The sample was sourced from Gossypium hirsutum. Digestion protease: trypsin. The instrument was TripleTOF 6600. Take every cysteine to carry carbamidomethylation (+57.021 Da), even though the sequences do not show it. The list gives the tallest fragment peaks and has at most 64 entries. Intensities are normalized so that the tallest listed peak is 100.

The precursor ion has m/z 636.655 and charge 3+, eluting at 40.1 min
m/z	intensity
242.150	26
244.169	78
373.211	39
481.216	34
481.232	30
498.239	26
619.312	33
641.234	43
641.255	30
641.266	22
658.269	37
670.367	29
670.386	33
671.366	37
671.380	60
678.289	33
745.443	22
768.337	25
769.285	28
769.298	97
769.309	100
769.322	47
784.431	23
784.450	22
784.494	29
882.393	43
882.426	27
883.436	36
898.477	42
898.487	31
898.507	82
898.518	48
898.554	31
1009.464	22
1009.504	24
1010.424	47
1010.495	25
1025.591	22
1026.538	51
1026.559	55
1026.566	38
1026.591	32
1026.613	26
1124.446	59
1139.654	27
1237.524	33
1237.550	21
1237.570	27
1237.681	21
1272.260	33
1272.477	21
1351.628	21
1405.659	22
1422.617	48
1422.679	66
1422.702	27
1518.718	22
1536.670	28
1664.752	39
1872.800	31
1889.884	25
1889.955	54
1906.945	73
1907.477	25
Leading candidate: HQSQCQLQNLNALQ(deam)PK (98%)
Molecular formula: C79H130N26O27S; Theoretical neutral mass: 1906.9319 Da; Intensity explained: 31%; Bonds covered: 11 of 15; Residues whose order the peaks leave open: H1-Q4, P15-K16
Ion assignments:
242.150	26	unassigned
244.169	78	y(2)
373.211	39	y(3)
481.216	34	b(4)
481.232	30	unassigned
498.239	26	unassigned
619.312	33	unassigned
641.234	43	unassigned
641.255	30	b(5)
641.266	22	unassigned
658.269	37	unassigned
670.367	29	unassigned
670.386	33	unassigned
671.366	37	y(6)
671.380	60	unassigned
678.289	33	unassigned
745.443	22	unassigned
768.337	25	unassigned
769.285	28	unassigned
769.298	97	unassigned
769.309	100	b(6)
769.322	47	unassigned
784.431	23	unassigned
784.450	22	y(7)
784.494	29	unassigned
882.393	43	b(7)
882.426	27	unassigned
883.436	36	unassigned
898.477	42	unassigned
898.487	31	unassigned
898.507	82	y(8)
898.518	48	unassigned
898.554	31	unassigned
1009.464	22	unassigned
1009.504	24	unassigned
1010.424	47	unassigned
1010.495	25	unassigned
1025.591	22	unassigned
1026.538	51	unassigned
1026.559	55	y(9)
1026.566	38	unassigned
1026.591	32	unassigned
1026.613	26	unassigned
1124.446	59	unassigned
1139.654	27	y(10)
1237.524	33	unassigned
1237.550	21	unassigned
1237.570	27	b(10)
1237.681	21	unassigned
1272.260	33	unassigned
1272.477	21	unassigned
1351.628	21	b(11)
1405.659	22	b(12)-NH3
1422.617	48	unassigned
1422.679	66	b(12)
1422.702	27	unassigned
1518.718	22	b(13)-NH3
1536.670	28	unassigned
1664.752	39	b(14)
1872.800	31	unassigned
1889.884	25	unassigned
1889.955	54	unassigned
1906.945	73	unassigned
1907.477	25	unassigned